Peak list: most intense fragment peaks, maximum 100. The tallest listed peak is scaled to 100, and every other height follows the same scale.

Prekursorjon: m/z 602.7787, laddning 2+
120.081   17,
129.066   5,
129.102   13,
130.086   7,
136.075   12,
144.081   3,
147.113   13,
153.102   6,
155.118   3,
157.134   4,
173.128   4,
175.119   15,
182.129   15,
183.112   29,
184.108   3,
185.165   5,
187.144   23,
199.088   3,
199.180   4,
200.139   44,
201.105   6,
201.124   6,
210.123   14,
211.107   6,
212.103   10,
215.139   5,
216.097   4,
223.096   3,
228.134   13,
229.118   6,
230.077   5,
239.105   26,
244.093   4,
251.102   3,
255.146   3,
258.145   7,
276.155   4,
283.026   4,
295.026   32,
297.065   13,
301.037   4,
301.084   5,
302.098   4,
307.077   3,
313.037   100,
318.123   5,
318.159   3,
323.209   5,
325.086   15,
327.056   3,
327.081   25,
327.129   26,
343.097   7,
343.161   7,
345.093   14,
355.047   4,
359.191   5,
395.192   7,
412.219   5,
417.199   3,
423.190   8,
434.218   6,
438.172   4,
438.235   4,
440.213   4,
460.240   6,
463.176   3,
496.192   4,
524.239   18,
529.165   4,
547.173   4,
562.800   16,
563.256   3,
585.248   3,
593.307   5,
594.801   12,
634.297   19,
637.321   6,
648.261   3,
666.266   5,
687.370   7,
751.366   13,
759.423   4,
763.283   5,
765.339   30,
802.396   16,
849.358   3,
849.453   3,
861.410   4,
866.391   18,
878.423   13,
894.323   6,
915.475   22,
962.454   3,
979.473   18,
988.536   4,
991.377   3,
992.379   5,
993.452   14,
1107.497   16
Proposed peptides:
* PNDIMAEVC[+57.0215]R 0.99
Elemental formula: C48H81N15O17S2 | Precursor mass error: +4.3 ppm | Matched intensity: 18% | Bonds covered: 8 of 9 | From protein: 5'-AMP-activated protein kinase catalytic subunit alpha-1 (PRKAA1, Q13131) | Neutral mass: 1203.543 Da | Order taken from the database: V8-C9
Fragment matches: 175.12 = y1 | 184.11 = a2 | 212.10 = b2 | 318.12 = y2-NH3 | 327.13 = b3 | 412.22 = a4 | 423.19 = b4-NH3 | 434.22 = y3 | 440.21 = b4 | 563.26 = y4 | 634.30 = y5 | 765.34 = y6 | 878.42 = y7 | 993.45 = y8 | 1107.50 = y9

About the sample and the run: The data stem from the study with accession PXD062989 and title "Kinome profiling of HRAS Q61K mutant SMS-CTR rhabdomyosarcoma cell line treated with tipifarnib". The sample derives from Homo sapiens. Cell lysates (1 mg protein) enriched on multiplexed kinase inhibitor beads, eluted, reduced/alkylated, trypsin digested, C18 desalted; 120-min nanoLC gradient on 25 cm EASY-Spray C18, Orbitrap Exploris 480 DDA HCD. The peptides result from digestion with trypsin. Fragmented using HCD.